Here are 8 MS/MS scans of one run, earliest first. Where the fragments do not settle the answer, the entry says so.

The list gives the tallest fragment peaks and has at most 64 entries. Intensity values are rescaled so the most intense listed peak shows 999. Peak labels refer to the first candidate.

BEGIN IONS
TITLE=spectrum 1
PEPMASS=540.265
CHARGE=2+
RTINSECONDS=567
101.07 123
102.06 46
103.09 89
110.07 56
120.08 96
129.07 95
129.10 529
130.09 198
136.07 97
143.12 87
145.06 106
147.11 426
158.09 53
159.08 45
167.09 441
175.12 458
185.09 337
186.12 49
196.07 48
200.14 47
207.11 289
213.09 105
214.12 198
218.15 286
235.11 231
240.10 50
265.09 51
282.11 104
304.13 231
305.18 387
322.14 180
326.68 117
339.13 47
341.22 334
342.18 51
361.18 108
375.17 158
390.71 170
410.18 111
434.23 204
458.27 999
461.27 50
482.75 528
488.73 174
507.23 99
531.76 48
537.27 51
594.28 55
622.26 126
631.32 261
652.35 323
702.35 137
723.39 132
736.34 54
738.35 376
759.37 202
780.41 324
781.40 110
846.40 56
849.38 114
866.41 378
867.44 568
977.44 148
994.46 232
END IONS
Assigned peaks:
- 175.12: y1 +R
- 458.27: y4 +PSV
- 652.35: y5 +H(cam)
- 326.68: y5(2+)
- 723.39: y6 +A
- 780.41: y7 +G
- 390.71: y7(2+)
- 867.44: y8 +S
- 434.23: y8(2+)
- 482.75: y9(2+) +P
- 213.09: b2 +DP
- 622.26: b6
- 158.09: y1-17
- 282.11: b3-18
- 339.13: b4-18
- 185.09: a2
- 531.76: precursor-17(2+)
- 410.18: internal-SGAH(cam)
- 507.23: internal-PSGAH(cam)
- 110.07: imm H
Call: DPSGAH(cam)PSVR (very likely, 90%)
Elemental formula: C44H70N16O16
Bond coverage: 7 of 9
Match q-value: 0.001
Organism: Mus musculus

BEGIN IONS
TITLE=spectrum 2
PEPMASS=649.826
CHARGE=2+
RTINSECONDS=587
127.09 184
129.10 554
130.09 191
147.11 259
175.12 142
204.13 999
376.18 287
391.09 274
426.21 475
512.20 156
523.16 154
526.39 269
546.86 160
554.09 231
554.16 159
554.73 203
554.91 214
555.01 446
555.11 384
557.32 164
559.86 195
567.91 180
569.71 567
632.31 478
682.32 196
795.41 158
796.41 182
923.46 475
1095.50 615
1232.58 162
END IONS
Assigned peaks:
- 147.11: y1 +K
- 204.13: y2 +G
- 376.18: y4 +GD
- 426.21: b3 +(cam)-RPD
- 682.32: b5 +QQ
- 795.41: b6 +L
- 923.46: b7 +Q
- 1095.50: b9 +GD
- 129.10: y1-18
- 130.09: y1-17
Call: (cam)-RPDQQLQGDGK (likely, 65%) or anything else (long shot, 35%)

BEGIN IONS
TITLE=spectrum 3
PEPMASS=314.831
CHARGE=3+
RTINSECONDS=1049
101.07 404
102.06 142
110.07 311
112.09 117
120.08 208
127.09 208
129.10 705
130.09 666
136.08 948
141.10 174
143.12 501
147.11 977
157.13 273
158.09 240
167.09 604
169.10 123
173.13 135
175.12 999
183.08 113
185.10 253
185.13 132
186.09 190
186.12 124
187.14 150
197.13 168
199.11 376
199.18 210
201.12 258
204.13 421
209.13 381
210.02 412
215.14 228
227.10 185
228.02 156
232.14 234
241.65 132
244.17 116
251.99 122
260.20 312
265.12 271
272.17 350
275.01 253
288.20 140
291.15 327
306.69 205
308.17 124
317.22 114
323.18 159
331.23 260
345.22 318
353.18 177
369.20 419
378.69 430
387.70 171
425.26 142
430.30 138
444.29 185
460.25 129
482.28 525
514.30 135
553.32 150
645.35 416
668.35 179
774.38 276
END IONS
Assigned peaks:
- 175.12: y1 +R
- 369.20: y2 +H(cam)
- 185.10: y2(2+)
- 482.28: y3 +L
- 241.65: y3(2+)
- 645.35: y4 +Y
- 323.18: y4(2+)
- 774.38: y5 +E
- 387.70: y5(2+)
- 291.15: y6(3+) +P
- 169.10: b2 +AP
- 158.09: y1-17
- 378.69: y5-18(2+)
- 141.10: a2
- 102.06: imm E
- 110.07: imm H
- 112.09: imm R-17
- 136.08: imm Y
Call: APEYLH(cam)R (likely, 75%) or anything else (long shot, 25%)

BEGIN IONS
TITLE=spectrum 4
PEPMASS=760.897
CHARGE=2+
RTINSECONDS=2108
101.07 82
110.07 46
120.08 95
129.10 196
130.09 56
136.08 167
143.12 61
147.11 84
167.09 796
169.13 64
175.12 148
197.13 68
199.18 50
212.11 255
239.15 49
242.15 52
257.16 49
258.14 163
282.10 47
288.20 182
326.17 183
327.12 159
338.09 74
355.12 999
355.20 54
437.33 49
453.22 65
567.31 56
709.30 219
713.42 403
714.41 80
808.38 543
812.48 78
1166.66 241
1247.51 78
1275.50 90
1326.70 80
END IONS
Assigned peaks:
- 147.11: y1 +K
- 713.42: y6
- 812.48: y7 +V
- 1166.66: y11
- 1326.70: y12 +C(cam)
- 355.12: b2 +H(cam)C(cam)
- 709.30: b6
- 808.38: b7 +V
- 453.22: b8(2+) +P
- 129.10: y1-18
- 130.09: y1-17
- 257.16: y2-18
- 258.14: y2-17
- 167.09: a1
- 327.12: a2
- 169.13: internal-VP-28
- 197.13: internal-VP
- 242.15: internal-LQ
- 326.17: internal-PVE
- 355.20: internal-PSAV
- 567.31: internal-PVELQ
- 101.07: imm Q
- 110.07: imm H
Call: H(cam)C(cam)PSAVVPVELQK (toss-up, 50%) or (cam)-HC(cam)PSAVVPVELQK (toss-up, 40%)
Localization is not certain.
Organism: Mus musculus

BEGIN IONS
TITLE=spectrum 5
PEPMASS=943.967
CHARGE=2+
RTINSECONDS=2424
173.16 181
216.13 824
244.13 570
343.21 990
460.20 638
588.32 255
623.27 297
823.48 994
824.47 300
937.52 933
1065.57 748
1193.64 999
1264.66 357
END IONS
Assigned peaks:
- 343.21: y3 +PAR
- 823.48: y8
- 937.52: y9 +N
- 1065.57: y10 +Q
- 1193.64: y11 +Q
- 1264.66: y12 +A
- 244.13: b2 +(cam)-SV
- 460.20: b4 +TD
- 623.27: b5 +Y
- 216.13: a2
Call: (cam)-SVTDYAQQNPAAQLPAR (likely, 70%) or anything else (long shot, 30%)

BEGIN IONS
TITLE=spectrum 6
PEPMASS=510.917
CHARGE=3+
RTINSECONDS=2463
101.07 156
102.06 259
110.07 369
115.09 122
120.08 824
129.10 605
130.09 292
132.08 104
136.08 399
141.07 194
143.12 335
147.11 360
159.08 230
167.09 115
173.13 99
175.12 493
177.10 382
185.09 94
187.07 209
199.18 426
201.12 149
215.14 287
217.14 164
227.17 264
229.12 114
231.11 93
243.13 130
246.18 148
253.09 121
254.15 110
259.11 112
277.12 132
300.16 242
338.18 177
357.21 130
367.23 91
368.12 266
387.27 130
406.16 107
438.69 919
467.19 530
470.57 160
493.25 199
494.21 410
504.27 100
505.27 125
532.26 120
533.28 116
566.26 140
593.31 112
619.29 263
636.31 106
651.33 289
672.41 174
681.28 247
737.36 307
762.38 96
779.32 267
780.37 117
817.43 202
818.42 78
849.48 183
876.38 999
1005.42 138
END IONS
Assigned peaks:
- 175.12: y1 +R
- 338.18: y2 +Y
- 532.26: y3 +H(cam)
- 619.29: y4 +S
- 779.32: y5 +C(cam)
- 876.38: y6 +P
- 438.69: y6(2+)
- 1005.42: y7 +E
- 187.07: b2 +AD
- 300.16: b3 +L
- 494.21: y7-18(2+)
- 159.08: a2
- 102.06: imm E
- 110.07: imm H
- 136.08: imm Y
Call: ADLLLEPC(cam)SH(cam)YR (very likely, 90%)
Elemental formula: C66H103N19O21S
Bond coverage: 9 of 11
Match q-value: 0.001
Organism: Mus musculus

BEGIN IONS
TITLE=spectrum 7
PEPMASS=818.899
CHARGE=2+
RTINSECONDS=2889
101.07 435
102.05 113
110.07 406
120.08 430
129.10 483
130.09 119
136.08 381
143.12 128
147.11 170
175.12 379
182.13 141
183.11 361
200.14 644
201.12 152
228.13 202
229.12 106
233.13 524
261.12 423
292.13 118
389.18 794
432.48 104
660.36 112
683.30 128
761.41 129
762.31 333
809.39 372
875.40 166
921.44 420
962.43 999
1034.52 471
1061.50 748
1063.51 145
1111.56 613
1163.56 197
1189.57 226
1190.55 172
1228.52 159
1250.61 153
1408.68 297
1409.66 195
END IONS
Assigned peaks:
- 175.12: y1 +R
- 660.36: y6
- 761.41: y7 +T
- 921.44: y8 +C(cam)
- 1034.52: y9 +L
- 1163.56: y10 +E
- 1250.61: y11 +S
- 1408.68: y13 +SA
- 228.13: b2 +QV
- 875.40: b8
- 101.07: a1
- 200.14: a2
- 809.39: precursor-18(2+)
- 102.05: imm E
Call: QVSASELC(cam)TSGILDR as its M+1 isotope (toss-up, 50%) or Q(deam)VSASELC(cam)TSGILDR (toss-up, 40%)
The extra dalton could be deamidation or an isotope peak.
Organism: Mus musculus

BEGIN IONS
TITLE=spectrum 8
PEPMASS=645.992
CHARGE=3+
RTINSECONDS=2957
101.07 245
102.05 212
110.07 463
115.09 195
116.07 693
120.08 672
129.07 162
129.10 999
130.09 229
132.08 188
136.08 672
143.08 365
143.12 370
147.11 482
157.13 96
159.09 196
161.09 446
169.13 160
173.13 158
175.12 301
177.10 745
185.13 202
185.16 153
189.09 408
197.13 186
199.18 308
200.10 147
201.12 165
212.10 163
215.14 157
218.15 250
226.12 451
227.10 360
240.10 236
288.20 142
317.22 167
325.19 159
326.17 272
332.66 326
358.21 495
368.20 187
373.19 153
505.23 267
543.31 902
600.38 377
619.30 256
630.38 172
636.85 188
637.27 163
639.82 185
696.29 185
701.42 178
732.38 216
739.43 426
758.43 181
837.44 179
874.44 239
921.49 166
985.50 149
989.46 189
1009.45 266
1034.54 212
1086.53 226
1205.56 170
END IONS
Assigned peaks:
- 147.11: y1 +K
- 218.15: y2 +A
- 317.22: y3 +V
- 543.31: y5 +PE
- 739.43: y7 +PV
- 985.50: y9 +MD
- 639.82: y12(2+) +HGV
- 874.44: y16(2+)
- 189.09: b2 +ST
- 129.10: y1-18
- 130.09: y1-17
- 201.12: y2-17
- 837.44: y8-17
- 161.09: a2
- 326.17: internal-VPE
- 373.19: internal-PQF
- 637.27: internal-PHGVMD
- 101.07: imm Q
- 102.05: imm E
- 110.07: imm H
- 120.08: imm F
Call: STPQFPHGVMDPVPEVAK (very likely, 90%)
Elemental formula: C87H134N22O26S
Bond coverage: 8 of 17
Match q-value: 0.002
Organism: Mus musculus
Peptide ends: one end was not made by the enzyme

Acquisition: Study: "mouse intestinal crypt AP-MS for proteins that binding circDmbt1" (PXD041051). The specimen is from Mus musculus. This study looks for mouse intestinal crypt proteins that bind the circular RNA circDmbt1. Crypt protein extracts were pulled down with a biotin-labelled circDmbt1 probe or a control probe and analysed by mass spectrometry. Sample conditions: material: intestinal crypt protein extract; treatment: circDmbt1 RNA probe pull-down; extract: biotin RNA probe pull-down eluate. For digestion, trypsin was used. The mass spectrometer used was Q Exactive, with HCD as the fragmentation method.